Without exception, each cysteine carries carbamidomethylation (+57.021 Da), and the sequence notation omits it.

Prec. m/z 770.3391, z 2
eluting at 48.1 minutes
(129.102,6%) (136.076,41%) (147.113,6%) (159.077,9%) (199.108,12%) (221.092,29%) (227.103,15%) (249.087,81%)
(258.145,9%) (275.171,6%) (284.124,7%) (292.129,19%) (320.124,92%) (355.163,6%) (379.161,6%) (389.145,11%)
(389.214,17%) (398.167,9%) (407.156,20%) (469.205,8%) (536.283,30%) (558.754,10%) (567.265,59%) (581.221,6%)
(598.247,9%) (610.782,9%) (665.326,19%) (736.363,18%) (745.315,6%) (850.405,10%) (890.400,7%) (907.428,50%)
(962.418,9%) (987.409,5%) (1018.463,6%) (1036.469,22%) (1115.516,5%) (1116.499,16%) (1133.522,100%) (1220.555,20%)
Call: (+27.99)-GYASPEGNAEFNQK - good, 90%
Elemental formula: C66H94N18O25 | Monoisotopic mass: 1538.6638 Da | Mass error: -0.1 ppm | Matched intensity: 96% | Bonds covered: 12 of 13 | Protein's organism: Segatella baroniae
Matched peaks: 129.102 is y1-H2O, 136.076 is imm Y, 147.113 is y1, 159.077 is int. AS, 199.108 is int. PE-CO, 221.092 is a2, 227.103 is int. PE, 249.087 is b2, 258.145 is y2-NH3, 275.171 is y2, 284.124 is int. PEG, 292.129 is a3, 320.124 is b3, 379.161 is a4, 389.145 is b4-H2O, 389.214 is y3, 398.167 is int. PEGN, 407.156 is b4, 469.205 is int. PEGNA, 536.283 is y4, 558.754 is y10-NH3^2, 567.265 is y10^2, 598.247 is int. PEGNAE, 610.782 is y11^2, 665.326 is y5, 736.363 is y6, 850.405 is y7, 890.400 is y8-NH3, 907.428 is y8, 1018.463 is y9-H2O, 1036.469 is y9, 1115.516 is y10-H2O, 1116.499 is y10-NH3, 1133.522 is y10, 1220.555 is y11

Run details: The sample material stems from Segatella baroniae B14. Sample details: strain: B14; material: cells; medium: M2-B. Digestion of the proteins employed trypsin. The fragmentation method was HCD, and the measurements were made on Q Exactive HF.